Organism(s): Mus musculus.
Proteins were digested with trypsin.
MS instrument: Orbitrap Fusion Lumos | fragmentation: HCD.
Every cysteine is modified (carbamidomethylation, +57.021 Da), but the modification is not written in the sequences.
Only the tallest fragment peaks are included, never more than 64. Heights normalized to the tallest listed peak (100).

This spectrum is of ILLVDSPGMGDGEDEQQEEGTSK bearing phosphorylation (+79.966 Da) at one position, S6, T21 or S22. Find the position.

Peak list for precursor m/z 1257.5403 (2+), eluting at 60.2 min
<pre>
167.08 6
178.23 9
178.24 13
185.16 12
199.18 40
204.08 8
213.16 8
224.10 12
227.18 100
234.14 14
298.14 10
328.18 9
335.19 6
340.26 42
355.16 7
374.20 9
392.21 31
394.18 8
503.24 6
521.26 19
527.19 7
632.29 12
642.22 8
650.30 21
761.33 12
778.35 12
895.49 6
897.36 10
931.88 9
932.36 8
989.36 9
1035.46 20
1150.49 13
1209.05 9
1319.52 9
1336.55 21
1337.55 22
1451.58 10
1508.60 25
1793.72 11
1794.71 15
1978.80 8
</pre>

Fits S6, not T21: y4+ at 392.21, y12+ at 1336.55 and y14+ at 1508.60. y4+ at 392.21, y12+ at 1336.55 and y14+ at 1508.60 can be explained by S6 but not by S22. The modification is placed on S6, which gives ILLVDS(ph)PGMGDGEDEQQEEGTSK.

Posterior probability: 0.99
Fragment matches:
m/z 227.18: b2+
m/z 340.26: b3+
m/z 199.18: a2+
m/z 392.21: y4+
m/z 1508.60: y14+
m/z 1337.55: y12+ 13C
m/z 1336.55: y12+
m/z 650.30: y6+
m/z 1035.46: y9+
m/z 521.26: y5+
m/z 1794.71: y17+ 13C
m/z 234.14: y2+
m/z 1150.49: y10+
m/z 185.16: int. LV-CO
m/z 778.35: y7+
m/z 632.29: y6-H2O+
m/z 761.33: y7-NH3+
m/z 1793.72: y17+
m/z 1451.58: y13+
m/z 897.36: y17++
m/z 931.88: y18-H3PO4++
m/z 1319.52: y12-NH3+
m/z 374.20: y4-H2O+
m/z 328.18: int. LVD
m/z 213.16: int. LV
m/z 503.24: y5-H2O+
m/z 335.19: y3+